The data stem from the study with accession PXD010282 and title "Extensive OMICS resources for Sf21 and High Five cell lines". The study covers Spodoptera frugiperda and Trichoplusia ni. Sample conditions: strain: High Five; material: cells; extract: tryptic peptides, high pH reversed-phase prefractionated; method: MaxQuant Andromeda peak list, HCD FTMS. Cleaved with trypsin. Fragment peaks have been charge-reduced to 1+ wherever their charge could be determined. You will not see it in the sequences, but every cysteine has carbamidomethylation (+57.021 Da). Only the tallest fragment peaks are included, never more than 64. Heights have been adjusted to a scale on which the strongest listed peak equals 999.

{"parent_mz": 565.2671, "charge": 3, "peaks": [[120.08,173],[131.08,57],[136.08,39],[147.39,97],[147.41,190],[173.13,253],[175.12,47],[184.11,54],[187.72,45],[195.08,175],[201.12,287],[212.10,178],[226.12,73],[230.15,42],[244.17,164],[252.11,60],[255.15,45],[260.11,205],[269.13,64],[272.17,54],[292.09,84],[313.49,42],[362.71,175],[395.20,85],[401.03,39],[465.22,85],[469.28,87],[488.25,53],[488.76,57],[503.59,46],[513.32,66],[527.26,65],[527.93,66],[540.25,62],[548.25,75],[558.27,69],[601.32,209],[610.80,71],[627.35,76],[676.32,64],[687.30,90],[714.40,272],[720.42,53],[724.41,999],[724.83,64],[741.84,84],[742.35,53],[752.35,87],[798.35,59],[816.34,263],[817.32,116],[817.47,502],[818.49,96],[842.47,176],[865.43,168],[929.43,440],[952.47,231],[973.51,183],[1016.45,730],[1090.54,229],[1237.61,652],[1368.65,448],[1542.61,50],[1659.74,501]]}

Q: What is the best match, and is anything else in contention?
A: NPNMFDNHPNLQPR (99%)

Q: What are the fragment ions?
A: 120.08 (F immonium); 175.12 (y1); 184.11 (a2); 195.08 (b2-NH3); 212.10 (b2); 255.15 (y2-NH3); 272.17 (y2); 362.71 (y6++); 488.25 (y8++); 513.32 (y4); 527.26 (y13+++); 610.80 (y10-NH3++); 627.35 (y5); 676.32 (y11-NH3++); 724.41 (y6); 741.84 (y12++); 1090.54 (y9); 1237.61 (y10); 1368.65 (y11)